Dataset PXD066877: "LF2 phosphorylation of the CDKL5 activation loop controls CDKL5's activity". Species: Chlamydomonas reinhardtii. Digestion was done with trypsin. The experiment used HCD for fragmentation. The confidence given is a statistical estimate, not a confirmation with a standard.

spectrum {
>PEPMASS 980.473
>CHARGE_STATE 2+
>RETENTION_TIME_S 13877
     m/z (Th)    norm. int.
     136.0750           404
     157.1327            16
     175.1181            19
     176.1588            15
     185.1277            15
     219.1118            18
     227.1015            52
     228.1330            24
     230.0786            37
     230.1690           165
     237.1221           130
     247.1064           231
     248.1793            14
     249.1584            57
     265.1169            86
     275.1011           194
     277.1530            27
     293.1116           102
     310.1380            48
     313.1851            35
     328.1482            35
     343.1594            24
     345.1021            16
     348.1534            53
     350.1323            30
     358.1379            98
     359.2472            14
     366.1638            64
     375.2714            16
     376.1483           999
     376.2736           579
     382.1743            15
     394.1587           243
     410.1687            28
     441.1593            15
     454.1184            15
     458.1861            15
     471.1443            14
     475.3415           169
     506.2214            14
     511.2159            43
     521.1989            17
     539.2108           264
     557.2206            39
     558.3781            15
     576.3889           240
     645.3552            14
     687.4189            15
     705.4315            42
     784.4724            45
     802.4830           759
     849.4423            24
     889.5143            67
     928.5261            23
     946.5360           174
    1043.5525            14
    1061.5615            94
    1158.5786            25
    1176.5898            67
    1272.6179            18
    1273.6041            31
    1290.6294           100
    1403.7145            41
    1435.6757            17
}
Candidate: [Acetyl]-SYTYLNDDGSPETVK[TMT6plex]
ID confidence: secure
Other contenders: nothing close
Modified residues: acetylation on the N-terminus and a TMT 6/10/11-plex tag on K15
Formula: C83[13C]4H131N18[15N]O32
Bonds covered: 13 of 14
Species: Chlamydomonas reinhardtii
Observed mass: 1958.931 Da
Order taken from the database: S1-Y2
Assignments:
y1 376.27
y2 475.34
y3 576.39
y4 705.43
y5 802.48
y6 889.51
y7 946.54
y8 1061.56
y9 1176.59
y10 1290.63
y11 1403.71
b2 293.11
b3 394.16
b4 557.22
y1-NH3 359.25
y3-H2O 558.38
y4-H2O 687.42
y5-H2O 784.47
y7-H2O 928.53
y8-H2O 1043.55
y9-H2O 1158.58
y10-H2O 1272.62
y10-NH3 1273.60
b2-H2O 275.10
b3-H2O 376.15
b4-H2O 539.21
a2 265.12
a3 366.16
internal PE 227.10
internal LN 228.13
internal YL-CO 249.16
internal YL 277.15
internal PET-H2O 310.14
internal PET 328.15
internal LND 343.16
internal NDD 345.10
internal LNDD 458.19
internal YLND 506.22
Y immonium 136.08
intact tag 230.17